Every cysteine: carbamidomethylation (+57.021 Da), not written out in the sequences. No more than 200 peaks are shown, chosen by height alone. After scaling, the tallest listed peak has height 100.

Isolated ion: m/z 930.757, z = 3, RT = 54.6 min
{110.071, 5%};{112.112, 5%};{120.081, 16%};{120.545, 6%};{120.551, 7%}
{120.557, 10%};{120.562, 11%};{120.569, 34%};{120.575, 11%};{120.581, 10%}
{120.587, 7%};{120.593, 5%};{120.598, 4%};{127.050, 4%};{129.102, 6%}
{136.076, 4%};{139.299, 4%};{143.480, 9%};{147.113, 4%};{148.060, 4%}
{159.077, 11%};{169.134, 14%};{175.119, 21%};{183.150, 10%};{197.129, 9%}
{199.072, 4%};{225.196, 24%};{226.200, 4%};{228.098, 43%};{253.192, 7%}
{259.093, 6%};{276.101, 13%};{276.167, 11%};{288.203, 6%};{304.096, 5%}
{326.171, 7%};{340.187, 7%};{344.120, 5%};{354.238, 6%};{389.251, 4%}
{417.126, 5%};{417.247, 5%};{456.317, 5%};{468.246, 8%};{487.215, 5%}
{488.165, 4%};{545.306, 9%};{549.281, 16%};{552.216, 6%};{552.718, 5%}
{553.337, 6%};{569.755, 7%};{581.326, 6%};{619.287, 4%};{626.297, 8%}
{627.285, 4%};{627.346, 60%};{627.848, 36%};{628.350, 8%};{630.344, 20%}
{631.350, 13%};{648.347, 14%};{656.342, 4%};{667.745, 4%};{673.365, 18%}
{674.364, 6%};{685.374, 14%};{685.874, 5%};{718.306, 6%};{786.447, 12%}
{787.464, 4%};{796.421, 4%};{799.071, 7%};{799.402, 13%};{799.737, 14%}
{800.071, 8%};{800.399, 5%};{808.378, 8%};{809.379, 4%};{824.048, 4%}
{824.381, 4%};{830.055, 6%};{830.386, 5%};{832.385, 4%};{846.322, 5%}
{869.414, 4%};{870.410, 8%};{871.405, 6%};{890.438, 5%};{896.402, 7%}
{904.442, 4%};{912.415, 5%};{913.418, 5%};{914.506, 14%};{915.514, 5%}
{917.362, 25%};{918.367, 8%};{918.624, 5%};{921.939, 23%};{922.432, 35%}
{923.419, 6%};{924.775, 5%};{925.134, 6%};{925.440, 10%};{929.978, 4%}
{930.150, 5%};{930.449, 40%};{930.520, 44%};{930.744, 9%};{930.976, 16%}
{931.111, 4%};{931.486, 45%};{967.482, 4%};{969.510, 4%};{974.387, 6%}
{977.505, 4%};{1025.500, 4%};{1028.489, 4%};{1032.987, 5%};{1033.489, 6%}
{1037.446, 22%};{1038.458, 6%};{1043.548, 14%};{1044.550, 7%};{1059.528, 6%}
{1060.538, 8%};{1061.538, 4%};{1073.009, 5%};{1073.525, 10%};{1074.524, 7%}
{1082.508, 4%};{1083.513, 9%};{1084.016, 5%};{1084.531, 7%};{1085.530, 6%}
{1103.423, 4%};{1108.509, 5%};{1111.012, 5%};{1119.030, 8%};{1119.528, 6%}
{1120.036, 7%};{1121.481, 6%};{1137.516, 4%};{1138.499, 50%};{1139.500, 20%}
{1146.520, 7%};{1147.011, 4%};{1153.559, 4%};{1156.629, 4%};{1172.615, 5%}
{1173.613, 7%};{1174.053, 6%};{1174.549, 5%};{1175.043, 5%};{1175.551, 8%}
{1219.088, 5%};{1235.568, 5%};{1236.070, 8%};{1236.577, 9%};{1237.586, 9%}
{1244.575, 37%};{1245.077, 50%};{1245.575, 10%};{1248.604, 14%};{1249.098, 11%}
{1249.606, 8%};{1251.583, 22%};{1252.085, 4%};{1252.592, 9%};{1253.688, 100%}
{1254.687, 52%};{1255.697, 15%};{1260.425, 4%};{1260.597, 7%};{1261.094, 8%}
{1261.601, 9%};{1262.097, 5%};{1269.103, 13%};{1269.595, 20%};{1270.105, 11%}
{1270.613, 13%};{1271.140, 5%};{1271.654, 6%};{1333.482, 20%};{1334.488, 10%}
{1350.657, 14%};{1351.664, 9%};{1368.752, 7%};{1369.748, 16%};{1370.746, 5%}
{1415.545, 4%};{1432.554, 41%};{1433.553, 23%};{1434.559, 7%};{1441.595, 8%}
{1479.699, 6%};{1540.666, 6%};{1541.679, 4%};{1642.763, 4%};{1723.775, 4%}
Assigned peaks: [(175.12, "y1 +R"), (276.17, "y2 +T"), (389.25, "y3 +I"), (549.28, "y4 +C"), (648.35, "y5 +V"), (808.38, "y6 +C"), (922.43, "y7 +N"), (1037.45, "y8 +D"), (1138.50, "y9 +T"), (569.76, "y9²⁺"), (1251.58, "y10 +L"), (626.30, "y10²⁺"), (1350.66, "y11 +V"), (1479.70, "y12 +E"), (1642.76, "y13 +Y"), (630.34, "y5-H2O"), (1121.48, "y9-NH3"), (974.39, "b8-H2O"), (924.78, "prec-H2O³⁺"), (326.17, "int. PVE"), (718.31, "int. PVENYD"), (136.08, "immonium Y"), (631.35, "y5-H2O 13C"), (809.38, "y6 13C"), (1038.46, "y8 13C"), (1139.50, "y9 13C"), (1252.59, "y10 13C"), (1351.66, "y11 13C")]
Proposed peptides:
1) (me2)-DMPVENYDK(me2)YEVLTDNCVCITR, strong, 90%
Mods: dimethylation on the N-terminus and dimethylation on K9
Formula: C119H188N30O41S3
Calculated monoisotopic mass: 2789.2710 Da
Cleavages seen: 13 of 21
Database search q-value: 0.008
Taxon: Caenorhabditis elegans
Neutral mass: 2789.249 Da

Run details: organism=Caenorhabditis elegans. Conditions of this sample: treatment: BS3 cross-linking; dose: 0.5 mM BS3; extract: in-gel trypsin digest of cross-linked bands. Enzymatic digestion was performed using trypsin. The experiment used Orbitrap Ascend as its mass spectrometer.